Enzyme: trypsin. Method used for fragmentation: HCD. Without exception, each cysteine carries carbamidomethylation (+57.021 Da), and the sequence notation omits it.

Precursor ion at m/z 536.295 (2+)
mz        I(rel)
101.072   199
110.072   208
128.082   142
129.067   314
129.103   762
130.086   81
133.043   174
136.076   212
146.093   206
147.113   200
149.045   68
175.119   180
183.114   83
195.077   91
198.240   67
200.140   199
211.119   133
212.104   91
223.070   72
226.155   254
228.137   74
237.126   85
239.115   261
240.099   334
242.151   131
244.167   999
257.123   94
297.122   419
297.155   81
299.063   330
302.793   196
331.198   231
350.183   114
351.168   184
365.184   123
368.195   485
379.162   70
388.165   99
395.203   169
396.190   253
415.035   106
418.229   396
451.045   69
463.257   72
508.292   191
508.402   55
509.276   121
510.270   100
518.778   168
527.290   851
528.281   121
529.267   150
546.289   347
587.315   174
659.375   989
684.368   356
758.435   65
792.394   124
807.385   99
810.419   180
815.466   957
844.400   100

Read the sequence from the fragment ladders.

The precursor sits at m/z 536.295 with charge 2+, so the neutral mass is 1070.575 Da.

y ions: C-terminus first, starting mass water plus a proton (19.018):
y1 147.113: +128.095 = K
y2 244.167: +97.054 = P
y3 331.198: +87.031 = S
y4 418.229: +87.031 = S
y5 546.289: +128.060 = Q
y6 659.375: +113.086 = L/I
y7 758.435: +99.060 = V
y8 815.466: +57.031 = G
Taking the last y ion from MH+ leaves 256.12 = possibly Q + Q

Putting the steps together: <256.12>GVLQSSPK. This is not a full sequence. L = Leu or Ile.

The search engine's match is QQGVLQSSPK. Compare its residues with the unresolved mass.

- QQ: calculated 256.117, observed 256.12
The peptide's calculated mass is 1070.572 Da.

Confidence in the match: 99%
Fragment assignments: y2 = 244.167; y6 = 659.375; y8 = 815.466; parent-H2O^2 = 527.290; y1-H2O = 129.103; b3-NH3 = 297.122; y4 = 418.229; y5 = 546.289; b2-NH3 = 240.099; b2-H2O = 239.115; y2-H2O = 226.155; b4-NH3 = 396.190; y3 = 331.198; y1 = 147.113; a1 = 101.072; b5-H2O = 508.292; b8-H2O = 810.419; b4-H2O = 395.203; y5-NH3 = 529.267; internal LQ = 242.151; b5-NH3 = 509.276; y5-H2O = 528.281; b2 = 257.123; y1-NH3 = 130.086; y9-H2O^2 = 463.257; y7 = 758.435